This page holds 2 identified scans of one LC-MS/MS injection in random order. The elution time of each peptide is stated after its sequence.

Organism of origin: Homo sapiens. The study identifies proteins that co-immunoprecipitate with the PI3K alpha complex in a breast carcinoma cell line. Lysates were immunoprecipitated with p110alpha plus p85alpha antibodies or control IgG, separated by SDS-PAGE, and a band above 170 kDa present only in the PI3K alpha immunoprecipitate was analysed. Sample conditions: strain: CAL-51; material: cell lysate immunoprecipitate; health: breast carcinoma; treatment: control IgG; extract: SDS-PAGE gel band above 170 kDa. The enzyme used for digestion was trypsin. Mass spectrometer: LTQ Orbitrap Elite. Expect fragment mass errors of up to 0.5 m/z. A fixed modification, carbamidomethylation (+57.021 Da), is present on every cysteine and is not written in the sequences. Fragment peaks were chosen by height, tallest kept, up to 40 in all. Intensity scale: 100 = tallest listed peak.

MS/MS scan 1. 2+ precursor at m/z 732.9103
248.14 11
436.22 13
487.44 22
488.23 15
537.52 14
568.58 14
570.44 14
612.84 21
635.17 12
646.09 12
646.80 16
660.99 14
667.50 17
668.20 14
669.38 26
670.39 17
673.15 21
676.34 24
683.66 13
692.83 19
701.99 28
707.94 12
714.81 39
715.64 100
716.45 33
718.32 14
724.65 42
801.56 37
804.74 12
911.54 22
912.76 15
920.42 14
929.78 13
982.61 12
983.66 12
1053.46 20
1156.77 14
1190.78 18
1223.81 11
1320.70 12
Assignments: 669.38 [y(5)]; 911.54 [y(7)]; 982.61 [y(8)]; 1223.81 [y(10)]; 676.34 [y(11) 2+]; 667.50 [b(6)]; 1053.46 [b(9)]; 1190.78 [b(10)]; 537.52 [b(5)-NH3]
Peptide: LQLQALEQEHKK (prob. 0.99)
RT (min): 51.8

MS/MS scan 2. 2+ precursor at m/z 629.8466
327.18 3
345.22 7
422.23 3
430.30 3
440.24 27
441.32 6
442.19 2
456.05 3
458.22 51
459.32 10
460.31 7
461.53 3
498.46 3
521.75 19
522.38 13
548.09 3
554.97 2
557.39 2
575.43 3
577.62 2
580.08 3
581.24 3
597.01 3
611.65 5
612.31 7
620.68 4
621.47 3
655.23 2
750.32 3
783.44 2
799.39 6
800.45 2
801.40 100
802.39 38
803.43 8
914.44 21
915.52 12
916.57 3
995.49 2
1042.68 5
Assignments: 460.31 [y(4)]; 575.43 [y(5)]; 801.40 [y(7)]; 914.44 [y(8)]; 1042.68 [y(9)]; 521.75 [y(9) 2+]; 345.22 [b(3)]; 458.22 [b(4)]; 799.39 [b(7)]; 557.39 [y(5)-H2O]; 783.44 [y(7)-H2O]; 327.18 [b(3)-H2O]; 440.24 [b(4)-H2O]; 995.49 [b(9)-H2O]; 430.30 [a(4)]; 459.32 [b(4) M+1]; 800.45 [b(7) M+1]; 802.39 [y(7) M+1]; 915.52 [y(8) M+1]
Peptide: SEKLPEDLTVK (prob. 0.99)
RT (min): 58.4